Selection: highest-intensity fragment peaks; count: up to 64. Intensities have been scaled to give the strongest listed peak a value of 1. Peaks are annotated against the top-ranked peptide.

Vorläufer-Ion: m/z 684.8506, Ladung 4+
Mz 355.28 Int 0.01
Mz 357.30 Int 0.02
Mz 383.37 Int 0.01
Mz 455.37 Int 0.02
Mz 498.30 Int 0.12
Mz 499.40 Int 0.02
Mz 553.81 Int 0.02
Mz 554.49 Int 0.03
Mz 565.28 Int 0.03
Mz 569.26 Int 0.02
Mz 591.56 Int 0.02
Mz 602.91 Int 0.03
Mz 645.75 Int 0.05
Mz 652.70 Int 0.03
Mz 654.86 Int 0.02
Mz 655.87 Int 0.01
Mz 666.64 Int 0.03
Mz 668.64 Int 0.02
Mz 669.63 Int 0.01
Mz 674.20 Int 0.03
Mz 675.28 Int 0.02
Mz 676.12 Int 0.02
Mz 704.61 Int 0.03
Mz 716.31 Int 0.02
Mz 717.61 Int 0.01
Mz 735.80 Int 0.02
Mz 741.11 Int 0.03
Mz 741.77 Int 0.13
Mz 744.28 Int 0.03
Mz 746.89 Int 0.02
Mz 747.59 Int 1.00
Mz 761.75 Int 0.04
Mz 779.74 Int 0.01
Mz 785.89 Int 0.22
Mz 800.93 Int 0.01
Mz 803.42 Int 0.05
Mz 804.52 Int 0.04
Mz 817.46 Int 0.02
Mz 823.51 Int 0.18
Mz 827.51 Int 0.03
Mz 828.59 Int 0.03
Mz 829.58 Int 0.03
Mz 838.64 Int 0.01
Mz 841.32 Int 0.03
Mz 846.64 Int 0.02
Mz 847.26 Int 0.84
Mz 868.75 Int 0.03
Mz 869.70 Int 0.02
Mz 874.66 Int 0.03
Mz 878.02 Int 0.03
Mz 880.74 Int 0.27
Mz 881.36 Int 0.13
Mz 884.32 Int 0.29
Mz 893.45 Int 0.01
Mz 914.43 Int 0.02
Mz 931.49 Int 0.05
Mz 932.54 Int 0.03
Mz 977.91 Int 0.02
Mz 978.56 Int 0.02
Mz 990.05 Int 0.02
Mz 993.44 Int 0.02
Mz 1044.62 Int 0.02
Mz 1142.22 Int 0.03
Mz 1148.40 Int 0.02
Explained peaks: y(4)+ 455.37; y(7)+ 803.42; y(8)+ 931.49; y(17)++ 977.91; y(21)+++ 823.51; y(23)+++ 880.74; b(5)+ 498.30; b(15)++ 847.26; b(5)+ iso1 499.40; y(8)+ iso1 932.54
Candidate: PTALDQRPEEIGFTHLQSFNPNPK
Estimated confidence: very strong, 99%
Chemical formula: C122H186N34O38 | Monoisotopic mass: 2735.3667 Da | Explained intensity: 36% | Bonds covered: 8 of 23 | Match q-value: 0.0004 | Measured neutral mass: 2735.373 Da

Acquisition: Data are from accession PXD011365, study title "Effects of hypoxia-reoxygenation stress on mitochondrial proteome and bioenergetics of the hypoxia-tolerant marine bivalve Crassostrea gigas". The sample originates from Magallana gigas. Conditions of this sample: material: gill mitochondria. Proteins were proteolysed with trypsin. Acquired with CID fragmentation. Low-resolution MS/MS; allow 0.5 m/z on fragment masses.